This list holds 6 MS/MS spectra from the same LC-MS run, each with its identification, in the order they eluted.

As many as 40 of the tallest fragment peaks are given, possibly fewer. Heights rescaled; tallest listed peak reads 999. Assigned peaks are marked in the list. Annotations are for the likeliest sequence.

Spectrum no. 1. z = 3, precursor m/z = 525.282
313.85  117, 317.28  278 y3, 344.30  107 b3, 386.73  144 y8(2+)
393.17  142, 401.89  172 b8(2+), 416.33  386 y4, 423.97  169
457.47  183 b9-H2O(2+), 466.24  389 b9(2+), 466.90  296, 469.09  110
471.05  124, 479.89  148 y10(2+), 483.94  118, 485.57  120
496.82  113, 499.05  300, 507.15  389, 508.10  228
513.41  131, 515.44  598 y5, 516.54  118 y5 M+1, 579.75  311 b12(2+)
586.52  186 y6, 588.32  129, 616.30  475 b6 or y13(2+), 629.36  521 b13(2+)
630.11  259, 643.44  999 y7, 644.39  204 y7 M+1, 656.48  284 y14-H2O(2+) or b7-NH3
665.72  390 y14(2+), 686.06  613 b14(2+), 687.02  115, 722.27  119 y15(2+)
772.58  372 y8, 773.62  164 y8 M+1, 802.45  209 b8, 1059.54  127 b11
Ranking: {"MIVSNAGEEGAVVIGK": 0.99}
Mods: none | Backbone bonds with an ion: 11 of 15 | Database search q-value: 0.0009

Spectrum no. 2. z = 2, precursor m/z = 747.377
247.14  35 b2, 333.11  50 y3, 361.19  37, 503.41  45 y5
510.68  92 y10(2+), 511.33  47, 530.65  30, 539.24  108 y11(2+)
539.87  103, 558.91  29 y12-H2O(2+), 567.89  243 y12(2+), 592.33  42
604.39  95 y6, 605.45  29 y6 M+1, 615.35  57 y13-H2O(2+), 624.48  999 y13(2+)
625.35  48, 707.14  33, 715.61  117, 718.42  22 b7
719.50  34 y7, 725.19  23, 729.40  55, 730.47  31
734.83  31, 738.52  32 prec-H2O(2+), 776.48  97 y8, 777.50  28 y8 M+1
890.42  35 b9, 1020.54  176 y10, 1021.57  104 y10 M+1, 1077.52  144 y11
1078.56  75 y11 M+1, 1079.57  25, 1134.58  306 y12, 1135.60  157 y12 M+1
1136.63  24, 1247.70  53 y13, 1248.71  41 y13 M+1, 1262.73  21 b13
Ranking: {"FVIGGPM[+15.9949]GDTGLTGR": 0.99}
Mods: oxidation on M7 | Backbone bonds with an ion: 10 of 14 | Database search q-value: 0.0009 | Protein: S-adenosylmethionine synthase (metK, A0A4Q0SY18)

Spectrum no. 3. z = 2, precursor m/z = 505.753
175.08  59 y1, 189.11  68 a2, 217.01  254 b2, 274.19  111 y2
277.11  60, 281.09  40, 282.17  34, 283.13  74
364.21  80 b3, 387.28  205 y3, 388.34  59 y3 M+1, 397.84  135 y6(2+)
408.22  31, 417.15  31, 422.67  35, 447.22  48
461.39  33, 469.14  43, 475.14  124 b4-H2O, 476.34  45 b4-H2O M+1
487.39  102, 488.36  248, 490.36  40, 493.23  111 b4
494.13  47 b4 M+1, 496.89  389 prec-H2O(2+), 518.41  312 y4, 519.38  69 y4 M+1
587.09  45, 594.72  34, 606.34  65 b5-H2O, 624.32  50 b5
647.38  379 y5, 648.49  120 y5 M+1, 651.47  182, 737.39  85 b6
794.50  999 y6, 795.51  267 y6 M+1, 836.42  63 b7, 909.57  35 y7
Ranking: {"TDFEMIVR": 0.99}
Mods: none | Backbone bonds with an ion: 7 of 7 | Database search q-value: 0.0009

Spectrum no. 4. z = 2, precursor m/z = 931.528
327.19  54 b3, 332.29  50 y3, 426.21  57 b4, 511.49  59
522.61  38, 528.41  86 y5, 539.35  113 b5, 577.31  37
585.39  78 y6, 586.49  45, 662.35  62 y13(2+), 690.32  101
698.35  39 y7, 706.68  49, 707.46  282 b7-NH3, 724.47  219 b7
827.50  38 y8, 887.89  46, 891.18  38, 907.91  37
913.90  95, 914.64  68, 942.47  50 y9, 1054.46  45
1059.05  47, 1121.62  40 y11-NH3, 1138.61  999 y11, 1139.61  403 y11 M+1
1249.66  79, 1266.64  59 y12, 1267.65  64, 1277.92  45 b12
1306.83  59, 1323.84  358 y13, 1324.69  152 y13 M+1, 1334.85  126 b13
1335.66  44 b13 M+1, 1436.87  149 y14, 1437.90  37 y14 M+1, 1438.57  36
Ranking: {"VLNVLGQPVDELGPVNAK": 0.99}
Mods: none | Backbone bonds with an ion: 11 of 17 | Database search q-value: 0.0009 | Protein: ATP synthase subunit beta (atpD, A0A4Q0T3S7)

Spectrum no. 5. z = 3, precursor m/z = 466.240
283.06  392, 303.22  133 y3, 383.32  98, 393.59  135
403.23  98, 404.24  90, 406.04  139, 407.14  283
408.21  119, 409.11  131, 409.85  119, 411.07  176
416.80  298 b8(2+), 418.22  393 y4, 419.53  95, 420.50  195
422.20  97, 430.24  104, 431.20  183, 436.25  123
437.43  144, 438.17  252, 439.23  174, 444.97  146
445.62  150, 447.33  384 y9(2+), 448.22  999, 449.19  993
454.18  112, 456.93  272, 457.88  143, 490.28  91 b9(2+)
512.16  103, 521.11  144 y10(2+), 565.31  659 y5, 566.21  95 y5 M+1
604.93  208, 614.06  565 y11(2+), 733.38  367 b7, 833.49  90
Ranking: {"GIWFGTAVFDGAR": 0.99}
Mods: none | Backbone bonds with an ion: 7 of 12 | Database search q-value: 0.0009

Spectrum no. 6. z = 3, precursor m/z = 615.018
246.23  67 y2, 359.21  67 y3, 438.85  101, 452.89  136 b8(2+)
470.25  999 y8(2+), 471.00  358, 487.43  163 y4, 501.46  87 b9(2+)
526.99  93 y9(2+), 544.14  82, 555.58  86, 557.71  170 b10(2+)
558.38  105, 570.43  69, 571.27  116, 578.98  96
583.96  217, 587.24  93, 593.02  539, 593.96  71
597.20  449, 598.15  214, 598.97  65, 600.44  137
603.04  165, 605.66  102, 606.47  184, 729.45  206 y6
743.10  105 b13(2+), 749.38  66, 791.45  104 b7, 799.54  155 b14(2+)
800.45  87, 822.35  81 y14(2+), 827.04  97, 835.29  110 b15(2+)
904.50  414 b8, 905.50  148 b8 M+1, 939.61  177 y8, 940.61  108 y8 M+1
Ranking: {"ISSM[+15.9949]KDLLPLLEQIAR": 0.99}
Mods: oxidation on M4 | Backbone bonds with an ion: 9 of 15 | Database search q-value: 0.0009

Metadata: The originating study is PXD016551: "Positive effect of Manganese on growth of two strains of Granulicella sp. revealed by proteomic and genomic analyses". The sample was prepared from Granulicella sp. Sample conditions: strain: WH15; genome: CP042596; material: cells (cytosolic protein extract); time: day 4 of growth; medium: PSYL5 medium. Proteolysis: trypsin. Instrument = LTQ Orbitrap Velos; fragmentation = CID. MS2 resolution: low (0.5 m/z tolerance).